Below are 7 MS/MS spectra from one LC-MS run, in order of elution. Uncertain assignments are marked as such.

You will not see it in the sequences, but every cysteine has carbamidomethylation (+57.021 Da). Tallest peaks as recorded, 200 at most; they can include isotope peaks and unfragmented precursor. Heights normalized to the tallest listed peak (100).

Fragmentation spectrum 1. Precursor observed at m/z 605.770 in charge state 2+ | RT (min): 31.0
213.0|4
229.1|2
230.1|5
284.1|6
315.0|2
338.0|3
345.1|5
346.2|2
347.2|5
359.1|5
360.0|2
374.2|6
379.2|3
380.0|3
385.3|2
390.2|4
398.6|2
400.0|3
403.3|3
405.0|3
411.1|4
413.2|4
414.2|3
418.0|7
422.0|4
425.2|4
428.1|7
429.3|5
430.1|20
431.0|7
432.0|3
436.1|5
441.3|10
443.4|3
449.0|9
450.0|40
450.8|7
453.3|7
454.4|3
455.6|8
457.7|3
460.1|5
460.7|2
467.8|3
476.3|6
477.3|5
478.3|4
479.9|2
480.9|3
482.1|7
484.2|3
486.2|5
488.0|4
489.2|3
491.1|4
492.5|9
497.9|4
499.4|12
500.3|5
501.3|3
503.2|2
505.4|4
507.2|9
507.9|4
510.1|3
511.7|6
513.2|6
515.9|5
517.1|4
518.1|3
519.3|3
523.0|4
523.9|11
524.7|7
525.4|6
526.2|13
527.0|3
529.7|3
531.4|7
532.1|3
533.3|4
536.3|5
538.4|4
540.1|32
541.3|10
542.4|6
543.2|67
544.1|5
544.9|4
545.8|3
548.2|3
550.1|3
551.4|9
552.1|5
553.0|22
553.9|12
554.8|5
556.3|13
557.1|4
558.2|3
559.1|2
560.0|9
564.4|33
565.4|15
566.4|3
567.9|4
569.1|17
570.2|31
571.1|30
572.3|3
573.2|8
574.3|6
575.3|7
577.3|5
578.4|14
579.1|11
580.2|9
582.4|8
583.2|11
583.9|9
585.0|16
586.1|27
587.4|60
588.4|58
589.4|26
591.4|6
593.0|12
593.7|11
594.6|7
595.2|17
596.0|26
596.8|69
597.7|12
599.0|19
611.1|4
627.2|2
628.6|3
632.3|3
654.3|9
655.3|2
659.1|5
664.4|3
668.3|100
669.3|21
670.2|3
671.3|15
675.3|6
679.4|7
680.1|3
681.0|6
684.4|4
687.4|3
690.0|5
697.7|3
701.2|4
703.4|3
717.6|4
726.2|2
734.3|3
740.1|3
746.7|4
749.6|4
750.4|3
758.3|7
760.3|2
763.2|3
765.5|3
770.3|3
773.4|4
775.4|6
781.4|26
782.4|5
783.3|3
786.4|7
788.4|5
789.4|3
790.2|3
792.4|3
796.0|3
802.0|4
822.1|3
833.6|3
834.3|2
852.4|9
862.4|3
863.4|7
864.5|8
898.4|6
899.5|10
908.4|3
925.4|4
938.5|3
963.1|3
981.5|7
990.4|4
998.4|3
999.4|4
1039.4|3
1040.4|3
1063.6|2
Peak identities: y3 453.3, y4 540.1, y6 668.3, y7 781.4, y8 852.4, y9 981.5, b2 230.1, b4 430.1, b5 543.2, b7 671.3, b8 758.3, b4-17 413.2, b5-17 526.2, b6-17 583.2, b7-17 654.3, precursor-18(2+) 596.8, b4 M+1 431.0, y3 M+1 454.4, b5-17 M+1 527.0, y4 M+1 541.3, b5 M+1 544.1, b7-17 M+1 655.3, y6 M+1 669.3, y7 M+1 782.4
Possible identities:
1. DNEAIGASYDR 99%
Neutral mass: 1209.525 Da | Order not shown by the fragments: D1-N2, G6-A7, Y9-R11

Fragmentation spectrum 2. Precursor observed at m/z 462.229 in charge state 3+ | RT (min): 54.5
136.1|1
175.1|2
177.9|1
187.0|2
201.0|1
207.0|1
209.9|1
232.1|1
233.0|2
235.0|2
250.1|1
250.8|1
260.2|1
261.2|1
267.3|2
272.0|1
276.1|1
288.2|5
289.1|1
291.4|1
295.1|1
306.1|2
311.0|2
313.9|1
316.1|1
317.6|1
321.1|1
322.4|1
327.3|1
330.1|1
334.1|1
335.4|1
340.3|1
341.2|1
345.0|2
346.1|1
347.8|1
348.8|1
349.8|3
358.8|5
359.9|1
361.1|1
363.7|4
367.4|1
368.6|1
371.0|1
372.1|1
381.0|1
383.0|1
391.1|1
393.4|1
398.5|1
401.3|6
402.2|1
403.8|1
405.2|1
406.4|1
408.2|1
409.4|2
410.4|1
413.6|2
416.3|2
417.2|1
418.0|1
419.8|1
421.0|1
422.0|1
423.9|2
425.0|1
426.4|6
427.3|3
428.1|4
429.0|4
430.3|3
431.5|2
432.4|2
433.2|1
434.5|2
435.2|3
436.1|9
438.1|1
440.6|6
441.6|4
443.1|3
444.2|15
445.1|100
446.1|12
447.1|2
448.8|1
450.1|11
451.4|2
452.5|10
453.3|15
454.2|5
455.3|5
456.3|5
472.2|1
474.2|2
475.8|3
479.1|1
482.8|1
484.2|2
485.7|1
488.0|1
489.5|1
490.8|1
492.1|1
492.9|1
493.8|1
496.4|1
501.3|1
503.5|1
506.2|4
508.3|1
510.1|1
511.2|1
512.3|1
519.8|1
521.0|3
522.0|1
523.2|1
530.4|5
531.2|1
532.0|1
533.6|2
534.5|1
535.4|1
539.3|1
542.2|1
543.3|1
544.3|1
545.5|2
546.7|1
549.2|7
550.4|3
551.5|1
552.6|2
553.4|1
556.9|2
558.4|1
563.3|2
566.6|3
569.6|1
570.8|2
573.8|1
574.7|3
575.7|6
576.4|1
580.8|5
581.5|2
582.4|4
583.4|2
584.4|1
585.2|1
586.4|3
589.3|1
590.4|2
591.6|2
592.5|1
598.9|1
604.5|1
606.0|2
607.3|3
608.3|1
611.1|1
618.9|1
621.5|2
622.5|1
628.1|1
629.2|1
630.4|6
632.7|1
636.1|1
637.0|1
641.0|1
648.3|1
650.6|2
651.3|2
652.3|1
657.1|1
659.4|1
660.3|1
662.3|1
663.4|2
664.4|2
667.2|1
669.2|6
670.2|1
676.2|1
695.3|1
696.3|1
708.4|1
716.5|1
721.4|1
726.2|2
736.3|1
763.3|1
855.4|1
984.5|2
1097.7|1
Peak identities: y1 175.1, y2 288.2, y3 401.3, y4 530.4, y6(2+) 358.8, y8(2+) 475.8, b4 435.2, b5 506.2, b7(2+) 363.7, b9 984.5, b10(2+) 549.2, b6-18 651.3, y3 M+1 402.2, y4 M+1 531.2, b6-18 M+1 652.3
Possible identities:
1. AYAEAYGEELLR 90%
Neutral mass: 1383.665 Da | Order not shown by the fragments: A1-E4

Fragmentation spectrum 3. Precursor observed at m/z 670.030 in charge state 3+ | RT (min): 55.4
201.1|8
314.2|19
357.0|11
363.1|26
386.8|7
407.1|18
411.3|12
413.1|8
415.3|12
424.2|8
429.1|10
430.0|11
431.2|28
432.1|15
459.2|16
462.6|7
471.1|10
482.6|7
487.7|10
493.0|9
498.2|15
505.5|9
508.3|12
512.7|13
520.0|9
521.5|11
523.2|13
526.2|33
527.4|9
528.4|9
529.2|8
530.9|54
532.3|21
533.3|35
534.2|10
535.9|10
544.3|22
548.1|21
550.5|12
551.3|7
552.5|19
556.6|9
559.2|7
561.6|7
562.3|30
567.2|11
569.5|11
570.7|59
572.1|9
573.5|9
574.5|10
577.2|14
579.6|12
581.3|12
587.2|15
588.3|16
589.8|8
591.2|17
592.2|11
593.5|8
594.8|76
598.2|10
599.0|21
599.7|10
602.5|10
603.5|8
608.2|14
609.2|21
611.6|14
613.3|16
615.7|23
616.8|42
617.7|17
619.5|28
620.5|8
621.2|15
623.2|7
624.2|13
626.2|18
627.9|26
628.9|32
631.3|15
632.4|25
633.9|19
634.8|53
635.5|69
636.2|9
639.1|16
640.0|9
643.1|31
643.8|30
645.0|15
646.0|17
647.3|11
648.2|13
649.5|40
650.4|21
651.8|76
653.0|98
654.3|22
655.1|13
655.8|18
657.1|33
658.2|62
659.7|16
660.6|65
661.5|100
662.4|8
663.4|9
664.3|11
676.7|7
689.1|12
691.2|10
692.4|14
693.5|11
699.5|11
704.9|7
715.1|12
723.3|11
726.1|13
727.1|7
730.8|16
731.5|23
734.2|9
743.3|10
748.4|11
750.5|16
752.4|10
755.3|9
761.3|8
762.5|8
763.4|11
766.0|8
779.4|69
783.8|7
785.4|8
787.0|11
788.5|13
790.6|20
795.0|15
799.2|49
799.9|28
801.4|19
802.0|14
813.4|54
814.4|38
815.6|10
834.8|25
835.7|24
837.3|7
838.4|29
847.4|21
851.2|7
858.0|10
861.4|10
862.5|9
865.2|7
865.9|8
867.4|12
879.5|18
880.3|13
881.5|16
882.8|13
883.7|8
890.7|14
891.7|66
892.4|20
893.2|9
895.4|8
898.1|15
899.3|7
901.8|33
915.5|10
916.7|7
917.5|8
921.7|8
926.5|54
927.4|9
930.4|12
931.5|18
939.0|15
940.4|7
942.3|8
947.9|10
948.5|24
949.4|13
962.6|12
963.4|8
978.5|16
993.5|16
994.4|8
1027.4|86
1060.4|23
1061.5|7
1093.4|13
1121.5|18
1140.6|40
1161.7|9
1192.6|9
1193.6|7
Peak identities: y3 407.1, y6 763.4, y7 892.4, y9 1060.4, y9(2+) 530.9, y10 1161.7, y10(2+) 581.3, y11(2+) 616.8, y14(2+) 799.2, y14(3+) 533.3, y16(2+) 891.7, y16(3+) 594.8, b4 411.3, b6 663.4, b8 847.4, b9 or y17(2+) 948.5, y9 M+1 1061.5
Possible identities:
1. LILAHDLATPAELKDMEK 50%
2. LLLAHDLATPAELKDMEK 50%
Mass alone cannot separate the I and L versions.
Neutral mass: 2007.068 Da

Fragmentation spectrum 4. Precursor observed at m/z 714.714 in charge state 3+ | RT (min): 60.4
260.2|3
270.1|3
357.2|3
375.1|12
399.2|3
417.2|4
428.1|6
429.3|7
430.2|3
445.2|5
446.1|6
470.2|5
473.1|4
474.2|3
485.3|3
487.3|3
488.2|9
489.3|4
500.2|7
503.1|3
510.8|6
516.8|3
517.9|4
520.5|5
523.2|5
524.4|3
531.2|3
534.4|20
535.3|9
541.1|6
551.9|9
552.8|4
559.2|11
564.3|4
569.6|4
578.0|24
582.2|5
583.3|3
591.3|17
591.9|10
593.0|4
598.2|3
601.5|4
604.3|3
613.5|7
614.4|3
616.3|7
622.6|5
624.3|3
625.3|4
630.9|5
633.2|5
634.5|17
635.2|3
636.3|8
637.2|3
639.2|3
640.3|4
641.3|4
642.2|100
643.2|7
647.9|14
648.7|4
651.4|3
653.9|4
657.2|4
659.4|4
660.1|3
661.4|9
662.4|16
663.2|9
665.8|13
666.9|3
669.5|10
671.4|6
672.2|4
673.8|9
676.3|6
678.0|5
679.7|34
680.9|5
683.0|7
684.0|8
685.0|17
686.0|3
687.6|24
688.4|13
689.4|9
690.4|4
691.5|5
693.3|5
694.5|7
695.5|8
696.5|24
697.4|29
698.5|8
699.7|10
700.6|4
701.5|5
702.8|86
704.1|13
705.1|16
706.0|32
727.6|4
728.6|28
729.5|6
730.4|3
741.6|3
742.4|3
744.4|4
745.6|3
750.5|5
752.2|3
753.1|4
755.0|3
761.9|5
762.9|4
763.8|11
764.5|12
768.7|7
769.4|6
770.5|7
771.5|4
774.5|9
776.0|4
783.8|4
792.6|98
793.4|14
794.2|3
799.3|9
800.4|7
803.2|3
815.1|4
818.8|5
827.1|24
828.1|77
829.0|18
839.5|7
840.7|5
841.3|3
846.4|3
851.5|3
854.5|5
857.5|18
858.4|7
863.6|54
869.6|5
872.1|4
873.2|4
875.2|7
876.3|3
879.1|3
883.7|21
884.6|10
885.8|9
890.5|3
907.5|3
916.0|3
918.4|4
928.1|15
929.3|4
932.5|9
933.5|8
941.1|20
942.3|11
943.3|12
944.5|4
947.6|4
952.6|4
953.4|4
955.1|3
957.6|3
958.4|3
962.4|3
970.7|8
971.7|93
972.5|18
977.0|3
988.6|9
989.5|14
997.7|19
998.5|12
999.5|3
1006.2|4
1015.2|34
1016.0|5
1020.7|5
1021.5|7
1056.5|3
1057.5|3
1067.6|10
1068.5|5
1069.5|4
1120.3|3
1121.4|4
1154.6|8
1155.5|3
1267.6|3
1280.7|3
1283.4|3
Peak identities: y7 857.5, y8 970.7, y9 1067.6, y9(2+) 534.4, y12(2+) 685.0, y13(2+) 728.6, y14(2+) 763.8, y15(2+) 792.6, y16(2+) 828.1, y17(2+) 863.6, y18(2+) 928.1, y19(2+) 971.7, y20(2+) 1015.2, b4 417.2, b5 488.2, b6 559.2, b7 616.3, b9 774.5, b11 988.6, b20(2+) 998.5, b20-18(2+) 989.5, y10(2+) or b13-18(2+) 578.0, y11(2+) or b14-18(2+) 634.5, b5 M+1 489.3, y7 M+1 858.4, y9 M+1 1068.5
Possible identities:
1. ISSEAAGASTISPLPHMFVVK 99%
Neutral mass: 2141.120 Da | Order not shown by the fragments: T10-I11, P15-V20

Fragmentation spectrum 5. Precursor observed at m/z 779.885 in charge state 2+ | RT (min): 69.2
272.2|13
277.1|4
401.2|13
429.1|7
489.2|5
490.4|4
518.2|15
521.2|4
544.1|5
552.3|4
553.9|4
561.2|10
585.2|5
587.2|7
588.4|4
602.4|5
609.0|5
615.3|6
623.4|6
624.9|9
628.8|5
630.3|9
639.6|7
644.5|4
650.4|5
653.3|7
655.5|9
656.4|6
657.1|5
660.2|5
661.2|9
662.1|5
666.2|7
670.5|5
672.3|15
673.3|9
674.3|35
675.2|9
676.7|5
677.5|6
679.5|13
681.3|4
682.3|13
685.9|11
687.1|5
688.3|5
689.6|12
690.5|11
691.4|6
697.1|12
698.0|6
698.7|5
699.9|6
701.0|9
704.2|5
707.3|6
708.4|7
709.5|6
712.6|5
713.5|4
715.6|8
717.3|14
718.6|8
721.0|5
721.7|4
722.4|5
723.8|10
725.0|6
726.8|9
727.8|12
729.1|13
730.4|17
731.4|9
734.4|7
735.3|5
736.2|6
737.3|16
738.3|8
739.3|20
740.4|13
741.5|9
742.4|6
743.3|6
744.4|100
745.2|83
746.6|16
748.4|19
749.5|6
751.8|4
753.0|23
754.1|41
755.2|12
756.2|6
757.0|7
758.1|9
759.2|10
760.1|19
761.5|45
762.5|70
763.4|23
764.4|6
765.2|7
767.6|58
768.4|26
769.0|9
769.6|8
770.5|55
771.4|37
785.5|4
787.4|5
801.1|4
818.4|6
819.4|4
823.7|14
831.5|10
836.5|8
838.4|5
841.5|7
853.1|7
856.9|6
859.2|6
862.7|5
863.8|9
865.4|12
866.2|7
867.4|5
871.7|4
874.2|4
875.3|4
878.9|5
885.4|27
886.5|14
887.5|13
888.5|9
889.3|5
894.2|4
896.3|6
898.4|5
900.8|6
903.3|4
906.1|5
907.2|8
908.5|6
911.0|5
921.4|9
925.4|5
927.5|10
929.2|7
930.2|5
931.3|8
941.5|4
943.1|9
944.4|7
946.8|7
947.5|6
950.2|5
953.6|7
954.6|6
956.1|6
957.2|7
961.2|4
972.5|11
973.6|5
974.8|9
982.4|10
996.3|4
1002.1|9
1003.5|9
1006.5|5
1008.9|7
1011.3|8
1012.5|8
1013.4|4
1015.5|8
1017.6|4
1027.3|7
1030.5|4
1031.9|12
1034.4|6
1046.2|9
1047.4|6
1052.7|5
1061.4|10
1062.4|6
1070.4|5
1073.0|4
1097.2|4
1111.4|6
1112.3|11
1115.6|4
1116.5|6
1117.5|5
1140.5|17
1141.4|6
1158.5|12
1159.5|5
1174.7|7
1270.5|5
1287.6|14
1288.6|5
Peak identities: y2 272.2, y3 401.2, y4 587.2, y5 674.3, y6 787.4, y8 1015.5, y9 1116.5, b5 544.1, b8 885.4, b9 972.5, b10 1158.5, b11 1287.6, b8-18 867.4, b10-18 1140.5, precursor-18(2+) 770.5, y5 M+1 675.2, b9 M+1 973.6, y9 M+1 1117.5, b10 M+1 1159.5, b11 M+1 1288.6
Possible identities:
1. GAQWTEVISWEPR 99%
Neutral mass: 1557.755 Da | Order not shown by the fragments: G1-W4, E6-V7, P12-R13

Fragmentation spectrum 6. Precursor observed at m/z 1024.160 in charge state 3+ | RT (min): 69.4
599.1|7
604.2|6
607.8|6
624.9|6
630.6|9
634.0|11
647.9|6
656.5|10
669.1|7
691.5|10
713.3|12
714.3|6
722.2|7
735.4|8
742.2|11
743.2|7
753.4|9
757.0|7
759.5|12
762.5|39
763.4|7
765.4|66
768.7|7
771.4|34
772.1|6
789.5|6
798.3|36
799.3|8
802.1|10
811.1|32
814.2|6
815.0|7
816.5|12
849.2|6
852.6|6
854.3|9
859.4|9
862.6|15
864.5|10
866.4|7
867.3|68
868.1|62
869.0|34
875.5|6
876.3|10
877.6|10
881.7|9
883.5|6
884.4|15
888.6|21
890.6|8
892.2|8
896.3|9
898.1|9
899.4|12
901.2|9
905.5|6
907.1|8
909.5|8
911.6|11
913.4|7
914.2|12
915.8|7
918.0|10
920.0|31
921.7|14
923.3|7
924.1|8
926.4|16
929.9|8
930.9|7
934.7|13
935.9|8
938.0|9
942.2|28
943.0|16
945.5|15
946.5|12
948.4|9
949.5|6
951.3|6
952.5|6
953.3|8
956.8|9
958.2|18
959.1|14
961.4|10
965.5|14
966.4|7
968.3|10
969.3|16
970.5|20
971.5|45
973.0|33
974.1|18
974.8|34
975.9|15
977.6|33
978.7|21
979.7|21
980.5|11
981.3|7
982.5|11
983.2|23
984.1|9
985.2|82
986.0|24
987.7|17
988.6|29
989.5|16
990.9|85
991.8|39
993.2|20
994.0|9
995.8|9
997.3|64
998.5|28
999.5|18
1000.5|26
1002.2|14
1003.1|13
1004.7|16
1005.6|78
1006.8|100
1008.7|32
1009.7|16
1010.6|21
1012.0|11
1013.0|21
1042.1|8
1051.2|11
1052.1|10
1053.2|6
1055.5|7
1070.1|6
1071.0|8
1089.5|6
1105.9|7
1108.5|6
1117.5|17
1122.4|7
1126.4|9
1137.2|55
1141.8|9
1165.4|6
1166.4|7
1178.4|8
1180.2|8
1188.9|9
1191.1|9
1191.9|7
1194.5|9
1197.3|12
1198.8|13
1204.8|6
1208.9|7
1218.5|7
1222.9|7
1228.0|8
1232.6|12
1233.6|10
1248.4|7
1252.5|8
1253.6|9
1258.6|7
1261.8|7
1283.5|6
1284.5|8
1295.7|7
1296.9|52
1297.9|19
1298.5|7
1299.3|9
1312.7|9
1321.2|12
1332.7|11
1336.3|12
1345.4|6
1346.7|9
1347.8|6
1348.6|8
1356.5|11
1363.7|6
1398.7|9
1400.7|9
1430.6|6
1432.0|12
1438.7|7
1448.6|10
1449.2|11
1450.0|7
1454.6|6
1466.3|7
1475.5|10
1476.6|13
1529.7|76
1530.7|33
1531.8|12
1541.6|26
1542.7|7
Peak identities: y9 913.4, y10 970.5, y11 1117.5, y12 1232.6, y15 1529.7, y15(2+) 765.4, y20(2+) 973.0, y21(2+) 1008.7, b11 1055.5, b12 1126.4, b14 1284.5, b17 1541.6, b17(2+) 771.4, b20(2+) 920.0, b21(2+) 977.6, b28(2+) 1321.2, b31(2+) 1448.6, y8 or b8 798.3, y24(2+) or b24(2+) 1137.2, b29(2+) or y29-18(2+) 1356.5, y12 M+1 1233.6, y15 M+1 1530.7, b17 M+1 1542.7
Possible identities:
1. SPRPDSSAAADASADAAPSLDFGDPASLAALR 90%
Neutral mass: 3069.458 Da | Order not shown by the fragments: S1-D11, S13-A14, D15-A17, P18-L20, D24-L28, A29-L31

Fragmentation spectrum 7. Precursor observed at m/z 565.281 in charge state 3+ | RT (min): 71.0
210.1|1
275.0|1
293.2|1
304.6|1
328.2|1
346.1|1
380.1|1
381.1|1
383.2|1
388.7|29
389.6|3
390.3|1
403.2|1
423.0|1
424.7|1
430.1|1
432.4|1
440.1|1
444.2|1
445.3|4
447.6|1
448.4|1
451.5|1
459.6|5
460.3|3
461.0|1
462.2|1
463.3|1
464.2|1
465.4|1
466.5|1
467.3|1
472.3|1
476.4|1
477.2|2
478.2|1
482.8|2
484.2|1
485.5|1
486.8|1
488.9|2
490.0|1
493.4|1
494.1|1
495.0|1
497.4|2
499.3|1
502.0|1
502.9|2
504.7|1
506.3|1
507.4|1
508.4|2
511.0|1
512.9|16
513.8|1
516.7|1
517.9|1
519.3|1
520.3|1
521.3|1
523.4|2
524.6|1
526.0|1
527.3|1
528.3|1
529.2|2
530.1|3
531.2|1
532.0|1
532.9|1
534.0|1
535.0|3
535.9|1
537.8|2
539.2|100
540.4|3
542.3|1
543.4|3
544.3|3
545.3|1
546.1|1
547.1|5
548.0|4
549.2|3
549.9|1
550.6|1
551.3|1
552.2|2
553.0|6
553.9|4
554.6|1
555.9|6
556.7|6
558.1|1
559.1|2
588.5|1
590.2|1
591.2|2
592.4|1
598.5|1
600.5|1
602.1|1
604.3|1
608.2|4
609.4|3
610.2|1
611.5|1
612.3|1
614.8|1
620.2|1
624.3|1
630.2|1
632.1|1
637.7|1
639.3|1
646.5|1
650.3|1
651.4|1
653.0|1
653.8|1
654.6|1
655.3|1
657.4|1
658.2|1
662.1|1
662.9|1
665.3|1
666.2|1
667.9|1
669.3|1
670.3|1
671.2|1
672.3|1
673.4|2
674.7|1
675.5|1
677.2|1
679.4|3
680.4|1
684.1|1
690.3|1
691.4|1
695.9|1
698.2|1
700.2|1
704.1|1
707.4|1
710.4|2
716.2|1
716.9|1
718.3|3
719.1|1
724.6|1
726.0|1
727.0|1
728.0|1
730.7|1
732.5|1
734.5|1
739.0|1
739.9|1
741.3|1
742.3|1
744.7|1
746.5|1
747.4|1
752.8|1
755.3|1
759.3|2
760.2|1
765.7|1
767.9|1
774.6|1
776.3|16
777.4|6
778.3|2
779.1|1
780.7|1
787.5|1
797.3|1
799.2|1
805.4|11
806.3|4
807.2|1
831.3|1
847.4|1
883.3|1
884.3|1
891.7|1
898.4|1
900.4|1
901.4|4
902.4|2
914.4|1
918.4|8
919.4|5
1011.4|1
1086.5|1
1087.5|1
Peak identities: y4 477.2, y6 679.4, y7 776.3, y7(2+) 388.7, b7 805.4, b8 918.4, b8(2+) 459.6, b9(2+) 508.4, b8-17 901.4, b10-18(2+) 535.0, y6 M+1 680.4, y7 M+1 777.4, b7 M+1 806.3, b8-17 M+1 902.4, b8 M+1 919.4
Possible identities:
1. FSNLEVDLPAMMAQK 99%
Neutral mass: 1692.821 Da | Order not shown by the fragments: F1-D7, A10-M11, M12-K15

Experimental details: Protein cleavage by trypsin. Peptides were fragmented with CID. Fragment tolerance: 0.5 m/z.